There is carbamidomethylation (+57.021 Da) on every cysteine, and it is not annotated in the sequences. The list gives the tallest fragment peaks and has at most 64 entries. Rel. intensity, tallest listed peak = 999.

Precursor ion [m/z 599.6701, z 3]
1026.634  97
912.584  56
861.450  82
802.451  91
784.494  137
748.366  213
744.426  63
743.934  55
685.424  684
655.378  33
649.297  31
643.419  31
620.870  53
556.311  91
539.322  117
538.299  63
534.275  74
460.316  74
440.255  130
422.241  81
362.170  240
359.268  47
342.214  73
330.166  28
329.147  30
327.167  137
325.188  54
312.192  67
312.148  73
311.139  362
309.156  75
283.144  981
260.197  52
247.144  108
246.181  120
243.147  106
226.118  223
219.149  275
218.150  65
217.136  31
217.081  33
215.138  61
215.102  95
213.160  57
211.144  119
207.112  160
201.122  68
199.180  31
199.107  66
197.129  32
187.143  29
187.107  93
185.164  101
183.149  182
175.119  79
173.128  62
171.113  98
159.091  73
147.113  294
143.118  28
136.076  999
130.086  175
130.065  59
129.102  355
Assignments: {"147.11": "y1", "246.18": "y2", "359.27": "y3", "460.32": "y4", "685.42": "y6", "784.49": "y7", "912.58": "y8", "1026.63": "y9", "620.87": "y11(2+)", "743.93": "y13(2+)", "311.14": "b2", "129.10": "y1-H2O", "130.09": "y1-NH3", "283.14": "a2", "185.16": "int LV-CO", "187.11": "int VD-CO", "187.14": "int TL-CO", "197.13": "int VP", "213.16": "int LV", "215.10": "int VD", "215.14": "int TL", "219.15": "int FV-CO", "226.12": "int PQ", "243.15": "int NK", "247.14": "int FV", "309.16": "int PQT-H2O", "325.19": "int VPQ", "327.17": "int PQT", "329.15": "int DVN", "342.21": "int VNK", "362.17": "int FVD", "539.32": "int PQTLV", "136.08": "Y immonium"}
Assignment: FYFVDVNKVPQTLVK
Confidence: 99%
PTMs: none; Calculated mass: 1795.9873 Da; Intensity explained: 73%; Bonds covered: 10 of 14; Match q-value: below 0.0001

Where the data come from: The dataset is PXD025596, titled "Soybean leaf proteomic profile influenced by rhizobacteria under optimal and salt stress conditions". Sample species: Glycine max. Conditions of this sample: material: leaf; setting: growth chamber, vermiculite; time: 28 days after planting. The proteins underwent trypsin digestion. Data acquired on Q Exactive HF.